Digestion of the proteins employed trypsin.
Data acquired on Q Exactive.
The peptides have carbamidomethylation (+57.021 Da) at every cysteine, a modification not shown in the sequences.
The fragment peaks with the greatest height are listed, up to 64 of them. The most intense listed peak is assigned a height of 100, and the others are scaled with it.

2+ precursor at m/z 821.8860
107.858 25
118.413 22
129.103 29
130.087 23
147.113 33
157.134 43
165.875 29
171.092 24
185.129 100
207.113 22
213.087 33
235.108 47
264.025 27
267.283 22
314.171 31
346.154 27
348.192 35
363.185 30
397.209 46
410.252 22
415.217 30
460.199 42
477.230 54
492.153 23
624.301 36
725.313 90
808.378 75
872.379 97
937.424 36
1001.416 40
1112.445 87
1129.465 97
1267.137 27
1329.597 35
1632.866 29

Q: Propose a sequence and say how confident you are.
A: LAETVQEFGGSM(ox)TEK
ID confidence: 0.99

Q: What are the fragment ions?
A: y1-H2O+ 129.10; y1-NH3+ 130.09; y1+ 147.11; a2+ 157.13; b2+ 185.13; b3+ 314.17; b4-H2O+ 397.21; b4+ 415.22; y7+ 725.31; y8-CH4SO+ 808.38; y8+ 872.38; y9-CH4SO+ 937.42; y9+ 1001.42; y10-NH3+ 1112.45; y12+ 1329.60

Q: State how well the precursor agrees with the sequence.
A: Calculation gives m/z 821.8851, hence an error of +1.1 ppm.

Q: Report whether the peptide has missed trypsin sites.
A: No missed sites.

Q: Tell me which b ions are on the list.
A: b2, b3 and b4.